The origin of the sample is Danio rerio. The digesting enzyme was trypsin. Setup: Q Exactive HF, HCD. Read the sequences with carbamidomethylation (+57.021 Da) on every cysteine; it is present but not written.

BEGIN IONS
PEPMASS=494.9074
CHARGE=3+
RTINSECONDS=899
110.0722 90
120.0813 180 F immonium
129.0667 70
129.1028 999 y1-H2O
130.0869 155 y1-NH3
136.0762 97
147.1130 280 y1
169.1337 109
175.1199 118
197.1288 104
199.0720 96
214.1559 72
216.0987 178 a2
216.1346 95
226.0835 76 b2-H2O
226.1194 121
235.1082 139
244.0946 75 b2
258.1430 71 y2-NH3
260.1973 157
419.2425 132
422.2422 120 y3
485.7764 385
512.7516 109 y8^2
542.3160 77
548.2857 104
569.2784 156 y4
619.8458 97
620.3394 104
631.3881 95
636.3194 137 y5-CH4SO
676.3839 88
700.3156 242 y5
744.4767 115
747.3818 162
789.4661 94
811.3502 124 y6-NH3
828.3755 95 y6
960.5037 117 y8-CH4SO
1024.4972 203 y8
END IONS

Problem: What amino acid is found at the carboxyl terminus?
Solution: It is lysine (K).

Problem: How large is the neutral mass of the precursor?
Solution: From (m/z − 1.00728) × 3 we get 1481.700 Da.

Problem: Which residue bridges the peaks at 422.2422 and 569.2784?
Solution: The step is 147.0362; methionine (M) with oxidation has residue mass 147.0354 and matches it.

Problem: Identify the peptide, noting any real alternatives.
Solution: NESKPVQMM[Oxidation]FQK [0.95]
Probable second peptide in the scan: QALKEPFR [z=2] - 175.1199 y1; 419.2425 y3; 548.2857 y4; 676.3839 y5; 789.4661 y6